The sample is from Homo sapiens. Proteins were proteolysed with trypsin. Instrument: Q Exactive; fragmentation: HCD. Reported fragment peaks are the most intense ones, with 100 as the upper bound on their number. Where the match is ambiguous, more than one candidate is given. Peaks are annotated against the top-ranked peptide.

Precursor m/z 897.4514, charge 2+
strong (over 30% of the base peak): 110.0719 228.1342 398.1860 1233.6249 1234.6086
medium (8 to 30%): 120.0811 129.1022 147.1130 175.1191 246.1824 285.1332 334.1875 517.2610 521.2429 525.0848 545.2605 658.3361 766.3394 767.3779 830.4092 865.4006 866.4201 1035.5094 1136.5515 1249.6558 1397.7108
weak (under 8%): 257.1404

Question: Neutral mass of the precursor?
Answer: Mass (neutral) 1792.888 Da, computed as (m/z − 1.00728) × 2.

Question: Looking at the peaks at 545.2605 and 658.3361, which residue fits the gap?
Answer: Gap 113.0756: leucine or isoleucine (L/I), residue mass 113.0841.

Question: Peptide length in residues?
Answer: Peptide length = 16 residues.

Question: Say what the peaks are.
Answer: {"110.0719": "H immonium", "120.0811": "F immonium", "129.1022": "y1-H2O", "147.1130": "y1", "246.1824": "y2", "257.1404": "internal HF-CO", "285.1332": "internal HF", "334.1875": "b3-CH4SO", "398.1860": "b3", "517.2610": "a4", "521.2429": "y4", "545.2605": "b4", "658.3361": "b5", "766.3394": "y7", "767.3779": "y14++", "830.4092": "b7", "865.4006": "y8", "1035.5094": "y10", "1136.5515": "y11", "1249.6558": "y12"}

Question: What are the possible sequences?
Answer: M(ox)LHFLTAVVGSTC(cam)DVK 0.99

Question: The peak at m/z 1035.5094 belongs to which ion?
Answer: m/z 1035.5094 represents y10, namely the last 10 residues (AVVGSTCDVK), charge 1+.

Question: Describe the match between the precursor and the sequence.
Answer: Theoretical m/z = 897.4499, thus error = +1.7 ppm.

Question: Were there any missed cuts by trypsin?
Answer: There are none.